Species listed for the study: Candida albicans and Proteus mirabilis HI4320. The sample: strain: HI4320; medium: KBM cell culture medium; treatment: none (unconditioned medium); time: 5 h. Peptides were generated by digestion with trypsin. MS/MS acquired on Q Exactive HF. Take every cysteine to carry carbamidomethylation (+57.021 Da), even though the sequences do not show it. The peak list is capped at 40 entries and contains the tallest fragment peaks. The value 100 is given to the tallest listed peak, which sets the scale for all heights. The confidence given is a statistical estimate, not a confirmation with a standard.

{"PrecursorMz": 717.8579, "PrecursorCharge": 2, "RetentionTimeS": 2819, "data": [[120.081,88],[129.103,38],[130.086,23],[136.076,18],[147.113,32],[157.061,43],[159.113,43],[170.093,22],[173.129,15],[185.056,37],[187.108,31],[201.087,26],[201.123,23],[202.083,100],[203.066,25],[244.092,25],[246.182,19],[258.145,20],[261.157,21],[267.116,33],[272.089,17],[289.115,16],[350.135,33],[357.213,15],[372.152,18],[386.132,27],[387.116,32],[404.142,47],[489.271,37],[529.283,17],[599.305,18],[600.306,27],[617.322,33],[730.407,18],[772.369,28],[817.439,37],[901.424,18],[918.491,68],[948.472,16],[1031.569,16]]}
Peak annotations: [(147.113, "y1 +K"), (246.182, "y2 +V"), (489.271, "y4 +NE"), (617.322, "y5 +Q"), (730.407, "y6 +I"), (817.439, "y7 +S"), (918.491, "y8 +T"), (1031.569, "y9 +I"), (202.083, "b2 +SN"), (289.115, "b3 +S"), (404.142, "b4 +D"), (129.103, "y1-H2O"), (130.086, "y1-NH3"), (357.213, "y3-H2O"), (599.305, "y5-H2O"), (600.306, "y5-NH3"), (185.056, "b2-NH3"), (272.089, "b3-NH3"), (386.132, "b4-H2O"), (387.116, "b4-NH3"), (173.129, "int. SI-CO"), (201.123, "int. SI"), (203.066, "int. SD"), (244.092, "int. NE"), (372.152, "int. QNE")]
Proposed sequence: SNSDITSIQNEVK - 99%
Error: +1.0 ppm
Intensity explained: 63%
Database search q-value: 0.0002
Precursor neutral mass: 1433.701 Da
Residues whose order the peaks leave open: S1-N2, N10-E11